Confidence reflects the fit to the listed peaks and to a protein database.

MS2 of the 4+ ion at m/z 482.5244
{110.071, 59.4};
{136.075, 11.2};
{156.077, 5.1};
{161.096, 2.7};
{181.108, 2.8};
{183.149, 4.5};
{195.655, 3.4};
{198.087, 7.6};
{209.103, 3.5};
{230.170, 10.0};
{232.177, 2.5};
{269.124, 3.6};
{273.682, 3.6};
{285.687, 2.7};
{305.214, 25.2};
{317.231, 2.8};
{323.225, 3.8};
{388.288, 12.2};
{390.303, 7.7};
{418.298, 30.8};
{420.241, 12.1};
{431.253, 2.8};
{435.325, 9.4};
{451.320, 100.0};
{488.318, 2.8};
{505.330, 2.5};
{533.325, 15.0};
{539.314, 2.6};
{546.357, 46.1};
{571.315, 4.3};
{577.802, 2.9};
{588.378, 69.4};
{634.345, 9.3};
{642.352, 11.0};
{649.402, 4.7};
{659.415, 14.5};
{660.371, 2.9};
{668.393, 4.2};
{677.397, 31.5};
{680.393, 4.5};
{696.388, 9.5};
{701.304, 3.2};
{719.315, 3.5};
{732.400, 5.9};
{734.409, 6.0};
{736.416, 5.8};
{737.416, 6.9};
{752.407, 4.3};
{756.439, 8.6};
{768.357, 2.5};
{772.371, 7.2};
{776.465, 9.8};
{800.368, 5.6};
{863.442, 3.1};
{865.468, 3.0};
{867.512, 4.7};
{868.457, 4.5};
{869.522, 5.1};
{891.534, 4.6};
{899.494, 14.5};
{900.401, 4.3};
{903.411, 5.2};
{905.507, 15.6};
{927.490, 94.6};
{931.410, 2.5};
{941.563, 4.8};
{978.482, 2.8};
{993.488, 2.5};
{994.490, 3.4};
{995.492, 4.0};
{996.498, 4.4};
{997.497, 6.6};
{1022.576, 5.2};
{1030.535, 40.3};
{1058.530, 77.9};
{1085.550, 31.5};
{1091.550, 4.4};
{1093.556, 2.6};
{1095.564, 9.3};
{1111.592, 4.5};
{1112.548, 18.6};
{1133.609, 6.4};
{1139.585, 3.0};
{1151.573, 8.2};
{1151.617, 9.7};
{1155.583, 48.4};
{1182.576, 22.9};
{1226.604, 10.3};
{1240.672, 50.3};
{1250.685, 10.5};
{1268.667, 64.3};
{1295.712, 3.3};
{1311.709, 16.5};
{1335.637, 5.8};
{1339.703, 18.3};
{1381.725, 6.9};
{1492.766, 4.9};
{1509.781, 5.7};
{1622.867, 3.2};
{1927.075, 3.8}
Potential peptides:
1. (+304.21)-LQMVEMPLAHK(+304.21) and a sodium ion in place of a proton (+21.982 Da), position not fixed by the fragments (high)
Organism: Mus musculus
Fragment matches:
451.32: y1
927.49: b5
1058.53: b6
588.38: y2
1268.67: b8
110.07: imm(H)
1240.67: a8
1155.58: b7
546.36: b2
1030.54: a6
677.40: b3
418.30: b1
305.21: cleaved tag
1339.70: b9
1311.71: a9
659.42: y3
899.49: a5
1250.69: y8
776.47: b4
1151.62: y7
390.30: a1
1381.73: y9
1133.61: y7-H2O
1509.78: y10
1492.77: y10-NH3
649.40: a3
1927.08: p
209.10: int AH
660.37: b3-NH3
181.11: int AH-CO

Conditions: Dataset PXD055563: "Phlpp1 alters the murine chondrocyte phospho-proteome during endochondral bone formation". Organism: Mus musculus. Sample details: material: chondrocytes; extract: total protein (unenriched); fraction: 04. Digestion: trypsin. Measured on Orbitrap Fusion Lumos.